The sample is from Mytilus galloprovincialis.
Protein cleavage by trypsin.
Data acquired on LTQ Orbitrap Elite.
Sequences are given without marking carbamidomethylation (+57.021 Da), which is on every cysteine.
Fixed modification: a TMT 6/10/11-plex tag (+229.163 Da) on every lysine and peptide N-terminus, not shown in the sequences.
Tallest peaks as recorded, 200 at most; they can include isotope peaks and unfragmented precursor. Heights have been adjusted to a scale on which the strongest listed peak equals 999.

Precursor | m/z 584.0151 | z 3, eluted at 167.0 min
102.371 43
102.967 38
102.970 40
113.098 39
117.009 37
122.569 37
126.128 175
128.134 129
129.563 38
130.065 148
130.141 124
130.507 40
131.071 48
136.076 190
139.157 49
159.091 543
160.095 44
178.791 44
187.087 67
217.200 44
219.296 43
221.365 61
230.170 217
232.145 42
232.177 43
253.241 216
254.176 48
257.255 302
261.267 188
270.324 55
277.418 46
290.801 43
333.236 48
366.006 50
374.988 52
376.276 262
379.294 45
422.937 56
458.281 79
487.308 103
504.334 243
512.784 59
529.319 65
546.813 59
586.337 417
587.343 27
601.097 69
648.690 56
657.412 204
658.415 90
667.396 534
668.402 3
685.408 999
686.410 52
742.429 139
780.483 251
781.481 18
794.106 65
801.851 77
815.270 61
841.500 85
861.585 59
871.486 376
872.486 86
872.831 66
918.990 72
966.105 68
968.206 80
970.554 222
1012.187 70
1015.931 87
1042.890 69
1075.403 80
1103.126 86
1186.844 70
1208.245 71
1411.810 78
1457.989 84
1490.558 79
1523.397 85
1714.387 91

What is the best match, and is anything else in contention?
#1 VEAGVWVLYQK (99%)

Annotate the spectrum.
376.276: y1+, 504.334: y2+, 667.396: y3+, 780.483: y4+, 458.281: b2+, 529.319: b3+, 586.337: b4+, 685.408: b5+, 871.486: b6+, 970.554: b7+, 487.308: y2-NH3+, 657.412: a5+, 136.076: Y immonium, 159.091: W immonium, 230.170: cleaved tag, 126.128: tag reporter, 128.134: tag reporter, 130.141: tag reporter, 160.095: W immonium isotope, 587.343: b4+ isotope, 658.415: a5+ isotope, 668.402: y3+ isotope, 686.410: b5+ isotope, 781.481: y4+ isotope, 872.486: b6+ isotope

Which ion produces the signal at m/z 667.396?
m/z 667.396 is assigned as y3+, that is, the last 3 residues (YQK), charge 1+.